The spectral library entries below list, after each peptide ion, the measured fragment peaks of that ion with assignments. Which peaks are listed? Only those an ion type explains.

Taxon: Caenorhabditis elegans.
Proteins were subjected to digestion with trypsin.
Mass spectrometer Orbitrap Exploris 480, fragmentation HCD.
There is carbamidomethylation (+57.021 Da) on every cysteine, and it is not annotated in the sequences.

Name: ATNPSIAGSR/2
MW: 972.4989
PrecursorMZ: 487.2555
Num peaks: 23
129.07 3 internal-AG
145.10 12 a2
155.08 16 b2-18
173.09 13 b2
175.12 5 y1
185.09 5 internal-PS
198.09 5 internal-TN-18
212.10 5 internal-NP
216.10 5 internal-TN
269.12 15 b3-18
287.13 4 b3
319.17 9 y3
344.19 38 y7^2
384.19 20 b4
390.21 25 y4
392.21 4 y8-18^2
401.21 7 y8^2
478.75 5 prec-17^2
503.29 12 y5
590.32 19 y6
670.35 5 y7-17
687.37 100 y7
801.42 28 y8
Match probability: 99%